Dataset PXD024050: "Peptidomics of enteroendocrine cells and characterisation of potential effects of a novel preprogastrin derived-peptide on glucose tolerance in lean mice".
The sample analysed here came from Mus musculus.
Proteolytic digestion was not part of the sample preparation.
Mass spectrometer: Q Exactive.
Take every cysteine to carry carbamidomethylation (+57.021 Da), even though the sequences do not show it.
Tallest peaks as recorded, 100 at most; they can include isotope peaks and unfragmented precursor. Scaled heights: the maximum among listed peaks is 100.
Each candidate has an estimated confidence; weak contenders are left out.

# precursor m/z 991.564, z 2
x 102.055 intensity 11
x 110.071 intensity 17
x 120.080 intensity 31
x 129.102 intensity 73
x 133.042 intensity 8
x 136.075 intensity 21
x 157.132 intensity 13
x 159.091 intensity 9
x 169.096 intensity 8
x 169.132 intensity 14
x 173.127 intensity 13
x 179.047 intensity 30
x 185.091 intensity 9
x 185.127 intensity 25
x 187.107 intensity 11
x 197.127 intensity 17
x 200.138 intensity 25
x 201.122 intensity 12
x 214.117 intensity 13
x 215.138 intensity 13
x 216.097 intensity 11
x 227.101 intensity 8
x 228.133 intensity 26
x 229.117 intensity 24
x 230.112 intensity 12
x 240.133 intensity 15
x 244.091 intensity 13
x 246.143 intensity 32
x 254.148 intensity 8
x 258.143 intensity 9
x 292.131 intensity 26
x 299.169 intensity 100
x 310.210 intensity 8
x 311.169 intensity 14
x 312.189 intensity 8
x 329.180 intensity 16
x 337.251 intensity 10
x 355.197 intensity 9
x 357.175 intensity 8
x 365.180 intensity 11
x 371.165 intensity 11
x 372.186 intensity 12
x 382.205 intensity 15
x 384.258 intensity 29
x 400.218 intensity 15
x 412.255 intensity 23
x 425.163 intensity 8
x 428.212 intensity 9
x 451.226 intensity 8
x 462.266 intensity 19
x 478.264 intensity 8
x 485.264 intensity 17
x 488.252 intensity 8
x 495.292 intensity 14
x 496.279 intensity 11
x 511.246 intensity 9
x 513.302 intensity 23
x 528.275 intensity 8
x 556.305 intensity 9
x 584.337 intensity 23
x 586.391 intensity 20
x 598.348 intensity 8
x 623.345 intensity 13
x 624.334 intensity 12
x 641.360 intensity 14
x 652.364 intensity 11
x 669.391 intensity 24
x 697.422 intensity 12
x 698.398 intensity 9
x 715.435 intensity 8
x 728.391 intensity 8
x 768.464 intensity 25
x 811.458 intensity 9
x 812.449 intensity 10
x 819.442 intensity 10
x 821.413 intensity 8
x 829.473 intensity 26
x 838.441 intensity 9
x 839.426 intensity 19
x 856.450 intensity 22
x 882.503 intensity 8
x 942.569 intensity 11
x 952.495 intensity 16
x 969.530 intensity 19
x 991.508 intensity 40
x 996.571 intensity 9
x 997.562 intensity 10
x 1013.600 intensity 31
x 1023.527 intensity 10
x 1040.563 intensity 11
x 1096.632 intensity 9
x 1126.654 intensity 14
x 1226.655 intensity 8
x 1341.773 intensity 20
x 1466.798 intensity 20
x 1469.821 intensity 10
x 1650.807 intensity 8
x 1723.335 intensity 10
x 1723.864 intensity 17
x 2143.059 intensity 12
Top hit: LANLTQSQIALNEKLVNL, 99%
PTMs: none
Bonds covered: 13 of 17
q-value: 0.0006
Protein match: Eukaryotic translation initiation factor 3 subunit F (Eif3f, Q9DCH4)
Residues: 344-361
Measured neutral mass: 1981.113 Da
Fragment annotation:
246.143 → y2 +NL
586.391 → y5 +KLV
715.435 → y6 +E
829.473 → y7 +N
942.569 → y8 +L
1013.600 → y9 +A
1341.773 → y12 +SQI
1469.821 → y13 +Q
185.127 → b2 +LA
299.169 → b3 +N
412.255 → b4 +L
513.302 → b5 +T
641.360 → b6 +Q
728.391 → b7 +S
856.450 → b8 +Q
969.530 → b9 +I
1040.563 → b10 +A
228.133 → y2-H2O
229.117 → y2-NH3
697.422 → y6-H2O
698.398 → y6-NH3
811.458 → y7-H2O
812.449 → y7-NH3
996.571 → y9-NH3
495.292 → b5-H2O
496.279 → b5-NH3
623.345 → b6-H2O
624.334 → b6-NH3
838.441 → b8-H2O
839.426 → b8-NH3
952.495 → b9-NH3
1023.527 → b10-NH3
157.132 → a2
384.258 → a4
311.169 → NLT-H2O internal
329.180 → NLT internal
357.175 → LNE internal
372.186 → NEK internal
400.218 → ANLT internal
428.212 → ALNE internal
102.055 → imm(E)